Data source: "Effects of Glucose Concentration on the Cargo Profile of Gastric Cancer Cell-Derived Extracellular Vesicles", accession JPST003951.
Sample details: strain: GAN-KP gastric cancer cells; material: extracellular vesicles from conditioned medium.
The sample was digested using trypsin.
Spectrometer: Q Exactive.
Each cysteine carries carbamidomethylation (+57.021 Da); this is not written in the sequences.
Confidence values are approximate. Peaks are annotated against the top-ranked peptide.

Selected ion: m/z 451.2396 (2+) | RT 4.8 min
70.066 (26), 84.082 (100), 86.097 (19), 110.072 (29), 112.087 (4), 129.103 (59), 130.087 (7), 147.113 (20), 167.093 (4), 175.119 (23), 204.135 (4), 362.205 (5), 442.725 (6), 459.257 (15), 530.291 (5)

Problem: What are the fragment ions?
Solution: 147.113 is y1 +K | 204.135 is y2 +G | 362.205 is y4 +TG | 459.257 is y5 +P | 530.291 is y6 +A | 129.103 is y1-H2O | 130.087 is y1-NH3 | 442.725 is p-NH3^2+ | 70.066 is imm. P | 84.082 is imm. K-NH3

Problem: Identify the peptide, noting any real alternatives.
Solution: KNEAPTGGK
Confidence in the match: secure

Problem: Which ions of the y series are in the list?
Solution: y1, y2, y4, y5 and y6.